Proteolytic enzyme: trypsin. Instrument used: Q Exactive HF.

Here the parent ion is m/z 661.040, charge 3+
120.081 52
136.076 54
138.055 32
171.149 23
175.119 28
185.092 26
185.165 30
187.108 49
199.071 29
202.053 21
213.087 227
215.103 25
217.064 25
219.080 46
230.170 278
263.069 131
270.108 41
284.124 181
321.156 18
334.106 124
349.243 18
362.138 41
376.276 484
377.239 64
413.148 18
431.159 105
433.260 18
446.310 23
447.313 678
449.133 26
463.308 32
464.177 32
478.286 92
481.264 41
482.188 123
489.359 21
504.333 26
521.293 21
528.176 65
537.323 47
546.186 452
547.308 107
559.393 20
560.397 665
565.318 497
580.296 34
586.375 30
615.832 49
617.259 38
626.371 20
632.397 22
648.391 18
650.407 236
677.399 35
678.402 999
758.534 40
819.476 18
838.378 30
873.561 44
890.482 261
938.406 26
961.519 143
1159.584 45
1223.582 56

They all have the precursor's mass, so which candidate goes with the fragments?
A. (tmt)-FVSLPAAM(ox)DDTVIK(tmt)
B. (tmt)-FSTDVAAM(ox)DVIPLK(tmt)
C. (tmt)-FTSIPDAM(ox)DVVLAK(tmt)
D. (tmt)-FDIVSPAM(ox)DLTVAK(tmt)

The answer is C, (tmt)-FTSIPDAM(ox)DVVLAK(tmt).

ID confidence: confident, 99%
Matched peaks:
120.08: immonium F
185.09: int(PD-28)
187.11: int(DV-28)
213.09: int(PD)
215.10: int(DV)
219.08: int(AM(ox))
230.17: whole tag
263.07: int(M(ox)D)
284.12: int(PDA)
334.11: int(DAM(ox))
349.24: a1
362.14: int(M(ox)DV)
376.28: y1
377.24: b1
431.16: int(PDAM(ox))
447.31: y2
449.13: int(DAM(ox)D)
478.29: b2
537.32: a3
546.19: int(PDAM(ox)D)
547.31: b3-18
560.40: y3
565.32: b3
650.41: a4
678.40: b4
758.53: y5
873.56: y6
890.48: b6
961.52: b7
1159.58: b9-64
1223.58: b9